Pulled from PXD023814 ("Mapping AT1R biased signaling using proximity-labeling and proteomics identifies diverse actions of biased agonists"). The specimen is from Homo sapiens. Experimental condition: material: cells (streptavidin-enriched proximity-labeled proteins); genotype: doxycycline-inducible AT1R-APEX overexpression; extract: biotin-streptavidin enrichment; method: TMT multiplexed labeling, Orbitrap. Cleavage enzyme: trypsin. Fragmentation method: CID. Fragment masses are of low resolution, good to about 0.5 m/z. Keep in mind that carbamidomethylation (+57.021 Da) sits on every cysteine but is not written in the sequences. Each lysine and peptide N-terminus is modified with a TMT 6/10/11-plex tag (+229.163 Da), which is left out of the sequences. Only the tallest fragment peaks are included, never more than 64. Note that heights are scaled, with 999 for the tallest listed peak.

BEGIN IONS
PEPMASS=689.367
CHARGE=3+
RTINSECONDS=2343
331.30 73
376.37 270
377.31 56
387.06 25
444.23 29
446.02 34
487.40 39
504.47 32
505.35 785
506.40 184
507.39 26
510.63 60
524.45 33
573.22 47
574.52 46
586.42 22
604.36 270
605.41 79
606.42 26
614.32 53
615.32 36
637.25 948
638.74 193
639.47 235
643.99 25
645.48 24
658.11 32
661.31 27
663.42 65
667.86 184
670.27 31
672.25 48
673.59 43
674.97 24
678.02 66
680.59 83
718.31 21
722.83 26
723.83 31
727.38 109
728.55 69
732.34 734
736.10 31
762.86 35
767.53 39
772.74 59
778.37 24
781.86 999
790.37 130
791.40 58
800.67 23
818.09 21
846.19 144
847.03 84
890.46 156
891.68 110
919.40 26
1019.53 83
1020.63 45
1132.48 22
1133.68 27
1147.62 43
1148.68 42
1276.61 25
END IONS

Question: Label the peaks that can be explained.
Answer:
- 331.30: b1
- 376.37: y1
- 377.31: y1 M+1
- 505.35: y2
- 506.40: y2 M+1
- 524.45: y7++
- 604.36: y3
- 605.41: y3 M+1
- 614.32: b3
- 638.74: b8++
- 670.27: y9++
- 727.38: b4
- 732.34: b10++
- 781.86: b11++
- 790.37: y5
- 791.40: y5 M+1
- 846.19: b12++
- 890.46: b5
- 919.40: y6
- 1019.53: b6
- 1020.63: b6 M+1
- 1147.62: b7
- 1276.61: b8

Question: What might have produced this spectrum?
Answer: TPWLYEQEGEVEK, 0.99

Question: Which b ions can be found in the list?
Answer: b1, b3, b4, b5, b6, b7, b8, b10, b11 and b12.

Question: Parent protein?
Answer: Pericentriolar material 1 protein (PCM1, Q15154), residues 1209 to 1221.